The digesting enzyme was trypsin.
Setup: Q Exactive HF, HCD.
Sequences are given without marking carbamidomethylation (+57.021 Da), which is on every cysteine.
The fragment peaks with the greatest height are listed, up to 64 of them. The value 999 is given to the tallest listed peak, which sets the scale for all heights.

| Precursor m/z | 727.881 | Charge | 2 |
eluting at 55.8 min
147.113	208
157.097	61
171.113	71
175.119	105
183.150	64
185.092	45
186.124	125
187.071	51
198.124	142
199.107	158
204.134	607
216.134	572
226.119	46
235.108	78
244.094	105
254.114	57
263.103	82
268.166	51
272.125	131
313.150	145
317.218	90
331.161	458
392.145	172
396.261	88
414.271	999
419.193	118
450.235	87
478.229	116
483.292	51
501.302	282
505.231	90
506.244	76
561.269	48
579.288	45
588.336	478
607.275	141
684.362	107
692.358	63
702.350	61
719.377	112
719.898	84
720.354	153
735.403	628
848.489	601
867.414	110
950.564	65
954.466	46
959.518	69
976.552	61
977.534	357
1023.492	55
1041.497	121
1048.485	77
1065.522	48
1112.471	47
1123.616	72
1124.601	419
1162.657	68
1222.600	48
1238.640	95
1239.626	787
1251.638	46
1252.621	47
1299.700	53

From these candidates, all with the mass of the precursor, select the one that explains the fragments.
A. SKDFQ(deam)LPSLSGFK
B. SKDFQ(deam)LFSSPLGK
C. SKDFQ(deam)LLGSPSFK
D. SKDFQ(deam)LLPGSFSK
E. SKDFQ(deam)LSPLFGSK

B, sequence SKDFQ(deam)LFSSPLGK. The b and y ions that match come to 12 for A, 21 for B, 12 for C, 12 for D and 12 for E.

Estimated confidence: high
Annotated peaks:
ion	m/z
y1	147.113
internal-SP-CO	157.097
internal-LG	171.113
internal-SP	185.092
y2-H2O	186.124
b2-H2O	198.124
b2-NH3	199.107
y2	204.134
b2	216.134
internal-FS	235.108
internal-SSP-H2O	254.114
internal-DF	263.103
internal-PLG	268.166
internal-SSP	272.125
b3-H2O	313.150
y3	317.218
b3	331.161
internal-DFQ(deam)	392.145
y4-H2O	396.261
y4	414.271
internal-FSSP	419.193
a4	450.235
b4	478.229
y5-H2O	483.292
y5	501.302
internal-DFQ(deam)L	505.231
b10-NH3++	561.269
y6	588.336
b5	607.275
y12++	684.362
a6	692.358
b6-H2O	702.350
prec-NH3++	719.377
b6	720.354
y7	735.403
y8	848.489
b7	867.414
b8	954.466
y9-H2O	959.518
y9	977.534
b9-H2O	1023.492
b9	1041.497
y10	1124.601
y11-NH3	1222.600
y11	1239.626
b11	1251.638